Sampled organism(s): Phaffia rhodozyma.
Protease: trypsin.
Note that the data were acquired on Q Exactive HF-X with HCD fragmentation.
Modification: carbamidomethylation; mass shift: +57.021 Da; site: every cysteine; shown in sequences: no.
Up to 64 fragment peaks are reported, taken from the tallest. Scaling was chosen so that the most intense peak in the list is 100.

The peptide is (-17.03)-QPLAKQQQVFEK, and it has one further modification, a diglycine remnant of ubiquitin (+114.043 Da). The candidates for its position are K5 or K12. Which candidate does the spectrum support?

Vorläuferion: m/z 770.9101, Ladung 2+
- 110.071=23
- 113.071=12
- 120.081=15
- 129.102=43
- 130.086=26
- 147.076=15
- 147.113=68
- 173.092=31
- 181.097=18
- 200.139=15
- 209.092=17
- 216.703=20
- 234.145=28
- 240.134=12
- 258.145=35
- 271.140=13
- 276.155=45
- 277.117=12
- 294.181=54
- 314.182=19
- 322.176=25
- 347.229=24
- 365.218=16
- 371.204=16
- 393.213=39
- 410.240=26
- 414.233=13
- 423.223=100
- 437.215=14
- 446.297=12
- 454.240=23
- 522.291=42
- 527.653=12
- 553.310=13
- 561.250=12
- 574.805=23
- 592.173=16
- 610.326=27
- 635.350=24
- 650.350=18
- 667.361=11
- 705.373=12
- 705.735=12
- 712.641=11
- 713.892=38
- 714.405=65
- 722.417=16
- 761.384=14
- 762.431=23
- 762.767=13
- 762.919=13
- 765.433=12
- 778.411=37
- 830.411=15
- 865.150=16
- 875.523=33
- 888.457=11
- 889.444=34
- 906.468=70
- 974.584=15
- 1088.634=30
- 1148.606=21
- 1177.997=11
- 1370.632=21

Site: K5. Peptide: (-17.03)-QPLAK(+114.04)QQQVFEK. Looking at y1+ at 147.113, y3+ at 423.223 and y7+ at 906.468, the match is with K5, not with K12.

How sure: almost certain, 99%
Fragment ions: 147.113 y1+ +K, 276.155 y2+ +E, 423.223 y3+ +F, 522.291 y4+ +V, 650.350 y5+ +Q, 778.411 y6+ +Q, 906.468 y7+ +Q, 1148.606 y8+ +K(+114.04), 574.805 y8++, 610.326 y9++ +A, 209.092 b2+ +(-17.03)-QP, 322.176 b3+ +L, 393.213 b4+ +A, 635.350 b5+ +K(+114.04), 129.102 y1-H2O+, 130.086 y1-NH3+, 258.145 y2-H2O+, 761.384 y6-NH3+, 888.457 y7-H2O+, 889.444 y7-NH3+, 181.097 a2+, 294.181 a3+, 365.218 a4+, 277.117 int(FE), 314.182 int(AK(+114.04)), 371.204 int(K(+114.04)Q), 120.081 Imm-F